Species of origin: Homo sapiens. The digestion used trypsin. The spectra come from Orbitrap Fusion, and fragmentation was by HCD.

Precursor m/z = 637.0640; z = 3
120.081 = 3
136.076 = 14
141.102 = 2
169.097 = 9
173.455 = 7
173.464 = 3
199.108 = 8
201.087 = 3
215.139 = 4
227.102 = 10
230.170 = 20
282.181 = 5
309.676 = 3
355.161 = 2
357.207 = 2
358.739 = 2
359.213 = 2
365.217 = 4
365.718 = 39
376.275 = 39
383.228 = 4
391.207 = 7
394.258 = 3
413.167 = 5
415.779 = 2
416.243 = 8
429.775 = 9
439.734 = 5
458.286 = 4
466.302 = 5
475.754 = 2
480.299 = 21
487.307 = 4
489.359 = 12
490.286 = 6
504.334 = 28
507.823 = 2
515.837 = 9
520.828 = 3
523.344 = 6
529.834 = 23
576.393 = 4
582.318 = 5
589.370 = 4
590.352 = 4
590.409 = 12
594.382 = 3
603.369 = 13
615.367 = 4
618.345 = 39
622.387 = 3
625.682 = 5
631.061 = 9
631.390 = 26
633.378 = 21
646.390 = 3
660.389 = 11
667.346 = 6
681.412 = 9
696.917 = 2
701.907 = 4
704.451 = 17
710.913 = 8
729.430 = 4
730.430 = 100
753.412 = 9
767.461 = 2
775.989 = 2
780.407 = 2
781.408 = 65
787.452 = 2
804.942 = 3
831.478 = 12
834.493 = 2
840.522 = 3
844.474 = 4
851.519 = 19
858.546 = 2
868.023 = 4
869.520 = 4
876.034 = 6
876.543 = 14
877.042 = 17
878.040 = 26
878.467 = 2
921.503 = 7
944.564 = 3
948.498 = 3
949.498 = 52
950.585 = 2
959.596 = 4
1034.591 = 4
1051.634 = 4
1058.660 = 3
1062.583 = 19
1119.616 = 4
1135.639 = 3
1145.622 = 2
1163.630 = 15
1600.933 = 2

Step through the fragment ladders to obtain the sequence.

The precursor is at m/z 637.0640, its charge is 3+, and its neutral mass is 1908.170 Da.

y series read C-terminus first; origin at water plus a proton (19.018):
y1 376.275: +357.257 = K(+229.16)
y2 489.359: +113.084 = L/I
y3 590.409: +101.050 = T
y4 704.451: +114.042 = N
y5 851.519: +147.068 = F
y6 950.585: +99.066 = V
y7 1051.634: +101.049 = T
Step from the last y ion to MH+: 857.54 = an unresolved gap

The b series goes from the N-terminus, and its starting value is a proton (1.007):
b1 359.213: +358.206 = E with the terminal +229.16
b? 858.546: +499.333 = an unresolved gap
b? 959.596: +101.050 = T
b? 1058.660: +99.064 = V

These steps get as far as (tmt)-E[499.333 Da]TVFNTLK(tmt), leaving the gaps open. L is written for L/I.

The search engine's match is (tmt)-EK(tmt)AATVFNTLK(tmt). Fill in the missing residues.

K(tmt)AA weighs 499.332, for the gap of 499.333.
Peptide mass: 1908.165 Da (calculated).

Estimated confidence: high, 99%
Explained peaks:
- immonium F, 120.081
- whole tag, 230.170
- b2++, 358.739
- b1, 359.213
- y1, 376.275
- b3++, 394.258
- b4++, 429.775
- b5++, 480.299
- y2, 489.359
- b6-H2O++, 520.828
- b6++, 529.834
- y3, 590.409
- b7++, 603.369
- precursor-H2O+++, 631.061
- precursor-NH3+++, 631.390
- b8++, 660.389
- b9-H2O++, 701.907
- y4, 704.451
- b9++, 710.913
- b10++, 767.461
- y10++, 775.989
- y5-NH3, 834.493
- y5, 851.519
- b4, 858.546
- y6, 950.585
- b5, 959.596
- y7, 1051.634
- b6, 1058.660